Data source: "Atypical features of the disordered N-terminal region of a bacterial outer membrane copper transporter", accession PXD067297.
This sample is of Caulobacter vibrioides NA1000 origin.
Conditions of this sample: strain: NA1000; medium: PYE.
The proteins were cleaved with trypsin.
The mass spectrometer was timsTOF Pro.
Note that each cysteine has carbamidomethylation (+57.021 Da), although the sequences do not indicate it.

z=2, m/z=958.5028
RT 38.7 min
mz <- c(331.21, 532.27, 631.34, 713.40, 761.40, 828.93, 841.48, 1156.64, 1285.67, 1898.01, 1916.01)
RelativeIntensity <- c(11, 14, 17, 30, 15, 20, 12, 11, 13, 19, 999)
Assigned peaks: 331.21: y3 +GVR | 713.40: y7 | 841.48: y8 +K | 1156.64: y11 +SID | 1285.67: y12 +E | 532.27: b5 | 631.34: b6 +V | 1916.01: precursor
Shortlist:
* LFAEAVESIDKGPVEGVR	0.90
Formula: C85H138N22O28; Calculated mass: 1915.0051 Da; Intensity explained: 95%; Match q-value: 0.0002; Protein match: Phosphonates transport system permease protein phnE (CCNA_00368, A0A0H3C553); Residues: 171-188; Organism: Caulobacter vibrioides; Measured neutral mass: 1914.991 Da; Order taken from the database: L1-A5, S8-D10, G12-E15, G16-R18